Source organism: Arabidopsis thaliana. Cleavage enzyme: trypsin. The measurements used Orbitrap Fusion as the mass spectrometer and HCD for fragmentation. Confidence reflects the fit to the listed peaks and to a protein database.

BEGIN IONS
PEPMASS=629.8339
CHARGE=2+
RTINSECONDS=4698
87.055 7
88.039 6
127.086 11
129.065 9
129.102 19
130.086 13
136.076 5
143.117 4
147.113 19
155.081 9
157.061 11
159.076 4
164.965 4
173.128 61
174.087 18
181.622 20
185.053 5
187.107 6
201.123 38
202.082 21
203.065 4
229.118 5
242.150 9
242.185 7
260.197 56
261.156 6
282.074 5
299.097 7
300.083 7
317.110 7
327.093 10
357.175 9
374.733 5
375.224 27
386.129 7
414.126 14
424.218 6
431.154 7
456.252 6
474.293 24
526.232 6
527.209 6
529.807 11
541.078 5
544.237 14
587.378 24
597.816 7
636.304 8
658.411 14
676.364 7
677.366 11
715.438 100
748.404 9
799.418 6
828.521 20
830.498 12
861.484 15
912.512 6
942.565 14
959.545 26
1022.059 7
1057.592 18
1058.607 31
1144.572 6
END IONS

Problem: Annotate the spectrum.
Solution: 87.055 a1, 88.039 Imm-D, 129.065 GA internal, 129.102 y1-H2O, 130.086 y1-NH3, 147.113 y1, 174.087 a2, 185.053 b2-NH3, 201.123 DL-CO internal, 202.082 b2, 203.065 SD internal, 229.118 DL internal, 242.150 LGA internal, 242.185 y2-H2O, 260.197 y2, 299.097 b3-H2O, 300.083 b3-NH3, 317.110 b3, 375.224 y3, 414.126 b4-NH3, 431.154 b4, 474.293 y4, 527.209 b5-NH3, 544.237 b5, 587.378 y5, 658.411 y6, 715.438 y7, 828.521 y8, 942.565 y9, 1057.592 y10

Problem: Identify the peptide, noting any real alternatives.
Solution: NSDNLGAIVDLK (prob. 0.99)

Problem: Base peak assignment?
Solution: The ion y7 gives the peak at m/z 715.438; it corresponds to the last 7 residues (GAIVDLK), charge 1+.